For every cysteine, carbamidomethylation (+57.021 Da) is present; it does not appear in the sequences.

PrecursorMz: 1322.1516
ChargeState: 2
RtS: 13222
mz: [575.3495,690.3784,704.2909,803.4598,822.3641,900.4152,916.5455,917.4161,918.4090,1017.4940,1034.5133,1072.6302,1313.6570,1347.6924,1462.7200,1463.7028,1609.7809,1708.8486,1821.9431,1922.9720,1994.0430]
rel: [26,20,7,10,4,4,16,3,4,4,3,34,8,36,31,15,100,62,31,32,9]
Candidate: SNLGDYATLVFDCDGVLLDSNKVK (99%)
Formula: C115H183N29O40S
Calculated mass: 2642.2898 Da
Error: -0.4 ppm
Intensity explained: 94%
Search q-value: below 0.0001
Fragment assignments: 575.3495 (y_5), 690.3784 (y_6), 704.2909 (b_7-NH3), 803.4598 (y_7), 822.3641 (b_8), 916.5455 (y_8), 918.4090 (b_9-NH3), 1017.4940 (b_10-NH3), 1034.5133 (b_10), 1072.6302 (y_10), 1347.6924 (y_12), 1462.7200 (y_13), 1609.7809 (y_14), 1708.8486 (y_15), 1821.9431 (y_16), 1922.9720 (y_17), 1994.0430 (y_18)

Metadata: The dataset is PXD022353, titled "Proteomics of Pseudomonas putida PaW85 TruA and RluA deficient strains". Sampled organism(s): Pseudomonas putida KT2440. Conditions of this sample: strain: PaW85 (KT2440 isogenic); material: whole cells; genotype: wild type; medium: M9 glucose + casamino acids; time: mid-log phase. Digestion of the proteins employed trypsin. The data come from LTQ Orbitrap XL.